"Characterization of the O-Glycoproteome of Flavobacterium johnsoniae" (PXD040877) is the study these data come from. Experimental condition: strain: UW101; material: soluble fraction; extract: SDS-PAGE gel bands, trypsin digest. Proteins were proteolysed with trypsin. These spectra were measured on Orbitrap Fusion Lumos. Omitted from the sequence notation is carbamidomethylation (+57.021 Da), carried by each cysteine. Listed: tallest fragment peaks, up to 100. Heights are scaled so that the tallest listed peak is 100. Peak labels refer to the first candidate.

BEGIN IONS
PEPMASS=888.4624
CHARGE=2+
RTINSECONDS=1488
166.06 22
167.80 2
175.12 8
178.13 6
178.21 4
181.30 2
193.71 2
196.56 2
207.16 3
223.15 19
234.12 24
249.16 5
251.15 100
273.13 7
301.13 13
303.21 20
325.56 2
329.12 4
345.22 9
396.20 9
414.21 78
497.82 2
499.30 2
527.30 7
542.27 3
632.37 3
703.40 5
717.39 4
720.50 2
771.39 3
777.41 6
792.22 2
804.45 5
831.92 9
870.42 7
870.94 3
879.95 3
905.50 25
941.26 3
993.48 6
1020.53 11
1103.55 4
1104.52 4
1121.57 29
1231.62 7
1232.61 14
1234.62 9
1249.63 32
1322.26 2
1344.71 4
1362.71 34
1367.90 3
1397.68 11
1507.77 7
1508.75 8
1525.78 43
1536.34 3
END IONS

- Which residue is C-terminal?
  Residue: lysine (K).

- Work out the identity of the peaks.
  303.21  y2
632.37  y5
703.40  y6
804.45  y7
905.50  y8
1020.53  y9
1121.57  y10
1249.63  y11
1362.71  y12
1525.78  y13
831.92  y14(2+)
251.15  b2
414.21  b3
527.30  b4
1231.62  y11-H2O
1232.61  y11-NH3
1344.71  y12-H2O
1507.77  y13-H2O
1508.75  y13-NH3
396.20  b3-H2O
223.15  a2
499.30  a4
879.95  precursor-NH3(2+)
273.13  HY-CO internal
301.13  HY internal
542.27  HYIQ internal

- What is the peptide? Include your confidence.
  1) LHYIQTDTTATLDRK, probability 99%

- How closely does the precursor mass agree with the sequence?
  The expected m/z is 888.4680, making the error -6.3 ppm.

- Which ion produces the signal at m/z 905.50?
  m/z 905.50 represents y8, namely the last 8 residues (TTATLDRK), charge 1+.